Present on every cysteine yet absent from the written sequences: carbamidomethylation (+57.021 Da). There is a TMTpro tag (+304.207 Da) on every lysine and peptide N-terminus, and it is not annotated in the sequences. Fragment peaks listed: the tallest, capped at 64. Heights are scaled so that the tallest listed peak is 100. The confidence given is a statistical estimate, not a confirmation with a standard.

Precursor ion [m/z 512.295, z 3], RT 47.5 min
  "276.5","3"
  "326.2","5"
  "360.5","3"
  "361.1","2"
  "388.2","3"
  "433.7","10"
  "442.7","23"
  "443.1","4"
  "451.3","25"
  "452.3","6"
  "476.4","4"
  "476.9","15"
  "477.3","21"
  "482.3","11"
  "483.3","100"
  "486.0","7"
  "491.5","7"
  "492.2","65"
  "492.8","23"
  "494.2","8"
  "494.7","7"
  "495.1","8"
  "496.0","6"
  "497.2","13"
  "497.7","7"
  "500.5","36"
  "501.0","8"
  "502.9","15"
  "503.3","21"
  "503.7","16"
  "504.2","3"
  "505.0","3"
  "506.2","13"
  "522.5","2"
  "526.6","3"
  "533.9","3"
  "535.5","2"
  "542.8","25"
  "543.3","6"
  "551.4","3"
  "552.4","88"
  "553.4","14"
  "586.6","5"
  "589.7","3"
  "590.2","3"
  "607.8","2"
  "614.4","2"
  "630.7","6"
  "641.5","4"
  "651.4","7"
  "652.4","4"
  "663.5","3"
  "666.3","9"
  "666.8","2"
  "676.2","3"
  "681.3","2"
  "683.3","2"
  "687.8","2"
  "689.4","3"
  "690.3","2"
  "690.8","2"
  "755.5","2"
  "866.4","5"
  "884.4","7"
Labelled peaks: {"451.3": "y1 +K", "552.4": "y2 +T", "651.4": "y3 +V", "683.3": "b3 +YTN", "884.4": "b5 +NS", "442.7": "b5^2", "492.2": "b6^2 +V", "542.8": "b7^2 +T", "666.3": "b3-17", "433.7": "b5-18^2", "483.3": "b6-18^2 or y6^2", "452.3": "y1 M+1", "553.4": "y2 M+1"}
Likeliest peptide: YTNNSVTK (confidence 99%)
PTMs: only the fixed ones; Molecular formula: C55[13C]14H113N13[15N]4O21; Monoisotopic mass: 1533.8648 Da; Backbone bonds with an ion: 4 of 7; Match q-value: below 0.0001; Protein match: Serine protease (KY5_1625c, A0A291Q580); Order taken from the database: Y1-N3, N4-S5

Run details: The sample was prepared from Streptomyces formicae. Conditions of this sample: material: whole-cell biomass; medium: SFM agar; time: 5 days growth. Protein cleavage by trypsin. Note that the data were acquired on Orbitrap Eclipse with CID fragmentation. Fragment masses are of low resolution, good to about 0.5 m/z.